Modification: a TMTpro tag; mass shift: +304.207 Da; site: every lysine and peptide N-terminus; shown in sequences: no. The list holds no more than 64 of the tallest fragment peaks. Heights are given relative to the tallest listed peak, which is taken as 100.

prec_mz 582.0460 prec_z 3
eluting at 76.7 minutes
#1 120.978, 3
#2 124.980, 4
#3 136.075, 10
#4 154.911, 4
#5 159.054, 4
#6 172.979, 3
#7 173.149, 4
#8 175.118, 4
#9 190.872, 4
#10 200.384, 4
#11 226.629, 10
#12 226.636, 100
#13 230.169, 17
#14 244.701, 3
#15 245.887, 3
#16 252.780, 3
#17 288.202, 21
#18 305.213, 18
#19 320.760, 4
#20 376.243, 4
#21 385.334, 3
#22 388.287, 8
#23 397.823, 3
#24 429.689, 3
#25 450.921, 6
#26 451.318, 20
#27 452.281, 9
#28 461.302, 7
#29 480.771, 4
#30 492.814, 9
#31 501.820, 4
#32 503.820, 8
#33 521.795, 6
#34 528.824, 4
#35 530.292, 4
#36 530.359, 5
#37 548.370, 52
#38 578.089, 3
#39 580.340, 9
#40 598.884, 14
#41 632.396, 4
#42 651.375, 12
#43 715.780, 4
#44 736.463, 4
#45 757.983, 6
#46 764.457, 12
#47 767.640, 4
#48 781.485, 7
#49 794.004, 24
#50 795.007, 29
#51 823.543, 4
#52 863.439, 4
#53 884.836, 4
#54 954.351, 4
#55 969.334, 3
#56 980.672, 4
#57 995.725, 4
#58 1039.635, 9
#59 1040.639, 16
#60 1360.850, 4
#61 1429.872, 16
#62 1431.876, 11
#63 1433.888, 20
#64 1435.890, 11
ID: FQALKPK
P(correct): 0.99
Mods: only the fixed ones; Calculated monoisotopic mass: 1743.1229 Da; Precursor error: -3.8 ppm; Intensity explained: 25%; Bonds covered: 6 of 6; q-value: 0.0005; Protein match: EH domain-containing protein 1 (Ehd1, Q9WVK4); Position in protein: 371-377; Protein's organism: Mus musculus
Fragment assignments: 548.370 (y2) | 451.318 (y1) | 305.213 (cleaved tag) | 598.884 (b5^2+) | 651.375 (b3) | 764.457 (b4) | 580.340 (b2) | 452.281 (b1) | 530.359 (y2-H2O) | 980.672 (y3) | 736.463 (a4)

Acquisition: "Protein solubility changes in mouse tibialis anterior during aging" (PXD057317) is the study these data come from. In terms of species, the sample is from Mus musculus. Recorded for this sample: material: tibialis anterior muscle; fraction: 54. Proteolysis was carried out with trypsin. Acquired on Orbitrap Exploris 480 with HCD.